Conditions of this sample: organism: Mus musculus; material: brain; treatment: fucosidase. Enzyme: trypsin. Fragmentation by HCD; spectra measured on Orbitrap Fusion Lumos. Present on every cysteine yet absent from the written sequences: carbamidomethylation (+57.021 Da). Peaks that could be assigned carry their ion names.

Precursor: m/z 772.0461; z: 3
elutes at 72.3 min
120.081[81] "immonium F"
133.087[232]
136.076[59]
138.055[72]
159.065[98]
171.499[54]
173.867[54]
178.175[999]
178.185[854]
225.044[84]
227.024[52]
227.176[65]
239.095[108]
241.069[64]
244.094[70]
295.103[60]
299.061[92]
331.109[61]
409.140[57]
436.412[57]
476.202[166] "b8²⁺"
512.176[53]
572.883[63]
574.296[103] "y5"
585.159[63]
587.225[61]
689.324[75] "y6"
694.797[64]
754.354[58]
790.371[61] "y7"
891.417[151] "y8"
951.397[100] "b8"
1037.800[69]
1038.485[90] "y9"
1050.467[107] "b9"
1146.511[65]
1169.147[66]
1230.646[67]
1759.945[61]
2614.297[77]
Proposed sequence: FHDHLGEDVLLFTTDGVNER, probable
Calculated mass: 2313.1026 Da | Cleavages seen: 7 of 19 | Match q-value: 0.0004 | Protein: Beta-galactosidase (GLB1, Q58D55) | Position in protein: 206-225 | Species: Bos taurus | Precursor neutral mass: 2313.116 Da